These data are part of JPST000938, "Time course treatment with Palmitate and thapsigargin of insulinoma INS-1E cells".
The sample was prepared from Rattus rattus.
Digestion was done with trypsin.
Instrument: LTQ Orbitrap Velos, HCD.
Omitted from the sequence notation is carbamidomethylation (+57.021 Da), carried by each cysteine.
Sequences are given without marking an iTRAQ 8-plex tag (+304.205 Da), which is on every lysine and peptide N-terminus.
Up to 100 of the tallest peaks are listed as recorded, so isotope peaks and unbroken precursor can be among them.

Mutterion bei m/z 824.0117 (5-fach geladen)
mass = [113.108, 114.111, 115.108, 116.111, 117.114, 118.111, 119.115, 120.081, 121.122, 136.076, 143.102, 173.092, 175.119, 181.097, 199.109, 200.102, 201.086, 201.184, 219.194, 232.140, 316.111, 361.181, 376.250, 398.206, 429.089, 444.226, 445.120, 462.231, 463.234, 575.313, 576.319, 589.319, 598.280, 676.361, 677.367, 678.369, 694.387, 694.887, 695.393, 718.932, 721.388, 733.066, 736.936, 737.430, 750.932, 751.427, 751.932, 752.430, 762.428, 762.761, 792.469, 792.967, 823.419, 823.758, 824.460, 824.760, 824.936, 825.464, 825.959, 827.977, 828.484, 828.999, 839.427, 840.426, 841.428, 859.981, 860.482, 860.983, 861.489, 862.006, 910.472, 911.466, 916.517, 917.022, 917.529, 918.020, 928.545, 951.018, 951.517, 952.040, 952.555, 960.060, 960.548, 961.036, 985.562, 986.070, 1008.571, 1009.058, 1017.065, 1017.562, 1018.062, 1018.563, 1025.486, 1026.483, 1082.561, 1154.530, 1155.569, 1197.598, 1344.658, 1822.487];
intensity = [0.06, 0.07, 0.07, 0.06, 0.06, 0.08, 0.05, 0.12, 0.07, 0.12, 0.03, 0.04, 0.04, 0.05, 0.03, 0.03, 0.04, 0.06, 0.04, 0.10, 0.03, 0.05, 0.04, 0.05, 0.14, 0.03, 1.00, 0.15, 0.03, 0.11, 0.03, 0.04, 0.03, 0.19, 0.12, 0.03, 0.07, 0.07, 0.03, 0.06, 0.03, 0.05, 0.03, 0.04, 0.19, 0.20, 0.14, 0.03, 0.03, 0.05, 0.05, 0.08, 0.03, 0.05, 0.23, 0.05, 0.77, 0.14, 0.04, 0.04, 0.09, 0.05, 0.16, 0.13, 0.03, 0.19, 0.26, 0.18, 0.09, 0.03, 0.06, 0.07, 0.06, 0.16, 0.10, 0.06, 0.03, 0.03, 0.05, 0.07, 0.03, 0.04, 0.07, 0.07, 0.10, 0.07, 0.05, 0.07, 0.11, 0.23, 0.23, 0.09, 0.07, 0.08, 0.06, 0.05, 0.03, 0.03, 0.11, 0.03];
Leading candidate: AM[+15.9949]AAINERPIIFALSNPTAQAECTAEDAYTLTEGR (0.99)
Modifications: oxidation on M2
Monoisotopic mass: 4115.0246 Da
Precursor mass error: -0.6 ppm
Matched intensity: 51%
Bond coverage: 17 of 34
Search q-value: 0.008
Source protein: Malic enzyme (Me2, A0A0G2K502)
Location: 420-454
Measured neutral mass: 4115.022 Da
Residues whose order the peaks leave open: M2-R8, P9-I10, F12-A13, S15-N16, P17-A25
Annotated peaks:
113.11: reporter
114.11: reporter
115.11: reporter
116.11: reporter
117.11: reporter
118.11: reporter
119.12: reporter
121.12: reporter
136.08: imm(Y)
175.12: y1
181.10: y3^2
232.14: y2
316.11: AED internal
361.18: y3
376.25: b1
398.21: PTAQ internal
444.23: y4-H2O
462.23: y4
463.23: y4 13C
575.31: y5
576.32: y5 13C
589.32: b8^2
598.28: PTAQAE internal
676.36: y6
677.37: y6 13C
678.37: y6 13C2
694.39: b10^2
694.89: b10^2 13C
695.39: b10^2 13C2
750.93: b11^2
751.43: b11^2 13C
751.93: b11^2 13C2
752.43: b11^2 13C3
828.48: b6-CH4SO
839.43: y7
840.43: y7 13C
841.43: y7 13C2
859.98: b13^2
860.48: b13^2 13C
860.98: b13^2 13C2
861.49: b13^2 13C3
910.47: y8
911.47: y8 13C
916.52: b14^2
951.52: b15-NH3^2
1017.07: b16^2
1017.56: b16^2 13C
1018.06: b16^2 13C2
1018.56: b16^2 13C3
1025.49: y9
1026.48: y9 13C
1154.53: y10